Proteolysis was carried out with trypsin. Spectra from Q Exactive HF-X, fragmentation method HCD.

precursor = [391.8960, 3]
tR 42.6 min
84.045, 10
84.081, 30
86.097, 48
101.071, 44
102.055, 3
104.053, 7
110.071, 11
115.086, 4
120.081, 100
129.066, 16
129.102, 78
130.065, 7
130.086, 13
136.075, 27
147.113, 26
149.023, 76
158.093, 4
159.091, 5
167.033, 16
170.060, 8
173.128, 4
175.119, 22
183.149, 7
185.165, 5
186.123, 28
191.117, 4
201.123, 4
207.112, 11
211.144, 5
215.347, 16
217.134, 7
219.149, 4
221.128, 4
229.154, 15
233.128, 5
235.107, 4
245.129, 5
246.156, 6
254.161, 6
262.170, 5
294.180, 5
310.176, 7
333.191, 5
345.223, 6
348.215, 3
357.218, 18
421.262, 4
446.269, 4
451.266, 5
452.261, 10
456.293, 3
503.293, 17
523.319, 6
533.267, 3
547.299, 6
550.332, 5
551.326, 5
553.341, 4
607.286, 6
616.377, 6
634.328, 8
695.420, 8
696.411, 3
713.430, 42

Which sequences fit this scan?
1. GAFGKPLGTVAR [99%]

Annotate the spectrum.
{"y1 +R": 175.12, "y2 +A": 246.16, "y3 +V": 345.22, "y4 +T": 446.27, "y5 +G": 503.29, "y6 +L": 616.38, "y7 +P": 713.43, "y7^2+": 357.22, "y8^2+ +K": 421.26, "b2 +GA": 129.07, "y1-NH3": 158.09, "y7-H2O": 695.42, "y7-H2O^2+": 348.22, "a2": 101.07, "int(TV-CO)": 173.13, "int(PL-CO)": 183.15, "int(GK)": 186.12, "int(TV)": 201.12, "int(PL)": 211.14, "int(FGK)": 333.19, "immonium K-NH3": 84.08, "immonium L/I": 86.10, "immonium F": 120.08}

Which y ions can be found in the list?
y1, y2, y3, y4, y5, y6, y7 and y8.

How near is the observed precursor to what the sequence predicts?
The theoretical value, m/z 391.8961, yields a relative error of -0.4 ppm.

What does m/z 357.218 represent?
You are looking at y7^2+ at m/z 357.218, which corresponds to the last 7 residues (PLGTVAR), charge 2+.

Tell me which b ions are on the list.
b2.